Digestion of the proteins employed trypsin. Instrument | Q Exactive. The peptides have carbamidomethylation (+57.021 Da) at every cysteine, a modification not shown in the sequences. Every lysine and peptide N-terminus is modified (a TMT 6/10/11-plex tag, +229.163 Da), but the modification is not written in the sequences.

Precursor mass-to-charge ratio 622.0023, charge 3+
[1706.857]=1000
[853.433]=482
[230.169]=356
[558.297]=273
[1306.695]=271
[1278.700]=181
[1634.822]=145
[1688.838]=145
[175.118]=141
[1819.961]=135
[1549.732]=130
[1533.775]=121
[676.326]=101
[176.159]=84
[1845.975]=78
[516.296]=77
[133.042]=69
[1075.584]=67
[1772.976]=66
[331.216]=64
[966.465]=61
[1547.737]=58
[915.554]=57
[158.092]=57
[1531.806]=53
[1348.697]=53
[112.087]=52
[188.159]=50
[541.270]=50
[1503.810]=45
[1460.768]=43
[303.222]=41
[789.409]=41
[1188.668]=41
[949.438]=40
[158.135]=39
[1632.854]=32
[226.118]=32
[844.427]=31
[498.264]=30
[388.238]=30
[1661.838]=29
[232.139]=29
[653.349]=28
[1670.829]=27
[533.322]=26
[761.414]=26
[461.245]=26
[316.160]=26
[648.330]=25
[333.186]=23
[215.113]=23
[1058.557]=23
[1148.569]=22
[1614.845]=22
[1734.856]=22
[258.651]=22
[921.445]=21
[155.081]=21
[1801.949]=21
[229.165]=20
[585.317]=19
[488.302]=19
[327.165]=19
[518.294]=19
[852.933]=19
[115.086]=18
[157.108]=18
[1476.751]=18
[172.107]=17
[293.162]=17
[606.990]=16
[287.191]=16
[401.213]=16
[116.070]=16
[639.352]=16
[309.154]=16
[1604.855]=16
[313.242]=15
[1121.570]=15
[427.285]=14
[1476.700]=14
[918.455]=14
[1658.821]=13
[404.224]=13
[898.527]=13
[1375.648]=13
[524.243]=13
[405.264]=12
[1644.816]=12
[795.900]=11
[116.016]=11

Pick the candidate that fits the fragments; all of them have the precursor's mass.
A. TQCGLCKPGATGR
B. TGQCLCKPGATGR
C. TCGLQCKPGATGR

B, TGQCLCKPGATGR.

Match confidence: 0.99
Peak labels: 112.09 Imm-R-NH3; 133.04 Imm-C(cam); 157.11 y1-H2O; 158.09 y1-NH3; 175.12 y1; 215.11 y2-NH3; 226.12 int. PGA; 230.17 cleaved tag; 232.14 y2; 303.22 a1; 316.16 y3-NH3; 327.17 int. PGAT; 331.22 b1; 333.19 y3; 388.24 b2; 404.22 y4; 461.25 y5; 488.30 a3; 516.30 b3; 541.27 y6-NH3; 558.30 y6; 648.33 a4; 676.33 b4; 761.41 a5; 789.41 b5; 898.53 y7-NH3; 915.55 y7; 921.45 a6; 949.44 b6; 1058.56 y8-NH3; 1075.58 y8; 1188.67 y9; 1278.70 a7; 1306.70 b7; 1348.70 y10; 1460.77 b9; 1476.75 y11; 1503.81 a10; 1531.81 b10; 1533.78 y12; 1604.86 a11; 1614.85 b11-H2O; 1632.85 b11